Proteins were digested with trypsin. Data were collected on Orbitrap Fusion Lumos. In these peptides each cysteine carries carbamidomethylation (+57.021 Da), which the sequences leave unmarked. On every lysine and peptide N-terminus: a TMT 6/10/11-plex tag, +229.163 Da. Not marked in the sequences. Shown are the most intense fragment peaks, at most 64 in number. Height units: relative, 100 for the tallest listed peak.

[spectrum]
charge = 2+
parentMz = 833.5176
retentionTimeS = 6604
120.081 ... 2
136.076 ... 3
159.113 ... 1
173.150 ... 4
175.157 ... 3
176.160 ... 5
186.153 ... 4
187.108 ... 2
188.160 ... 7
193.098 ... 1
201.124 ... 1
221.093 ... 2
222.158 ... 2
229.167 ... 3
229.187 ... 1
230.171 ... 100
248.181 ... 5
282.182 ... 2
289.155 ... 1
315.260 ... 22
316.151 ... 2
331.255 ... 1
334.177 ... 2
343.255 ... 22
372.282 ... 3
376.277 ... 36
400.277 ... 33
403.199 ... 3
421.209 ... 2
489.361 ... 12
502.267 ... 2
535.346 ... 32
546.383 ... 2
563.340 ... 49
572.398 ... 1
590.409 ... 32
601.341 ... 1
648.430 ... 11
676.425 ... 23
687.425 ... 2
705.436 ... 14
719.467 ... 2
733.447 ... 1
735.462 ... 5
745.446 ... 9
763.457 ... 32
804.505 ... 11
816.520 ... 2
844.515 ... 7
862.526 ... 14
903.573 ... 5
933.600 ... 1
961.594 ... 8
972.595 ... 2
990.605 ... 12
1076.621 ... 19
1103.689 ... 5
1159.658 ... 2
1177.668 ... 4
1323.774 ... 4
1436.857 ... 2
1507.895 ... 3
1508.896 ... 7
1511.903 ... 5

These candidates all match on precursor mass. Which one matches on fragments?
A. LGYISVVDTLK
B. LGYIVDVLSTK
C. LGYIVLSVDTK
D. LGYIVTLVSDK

A fits best.

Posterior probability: 0.99
Fragment matches:
136.08 imm. Y
159.11 int SV-CO
187.11 int SV
193.10 int GY-CO
201.12 int IS
221.09 int GY
230.17 intact tag
315.26 a1
316.15 int VDT
334.18 int GYI
343.26 b1
372.28 a2
376.28 y1
400.28 b2
421.21 int GYIS
489.36 y2
535.35 a3
563.34 b3
572.40 y3-H2O
590.41 y3
648.43 a4
676.43 b4
687.43 y4-H2O
705.44 y4
735.46 a5
745.45 b5-H2O
763.46 b5
804.51 y5
844.52 b6-H2O
862.53 b6
903.57 y6
933.60 a7
961.59 b7
972.60 y7-H2O
990.61 y7
1076.62 b8
1103.69 y8
1159.66 b9-H2O
1177.67 b9
1323.77 y10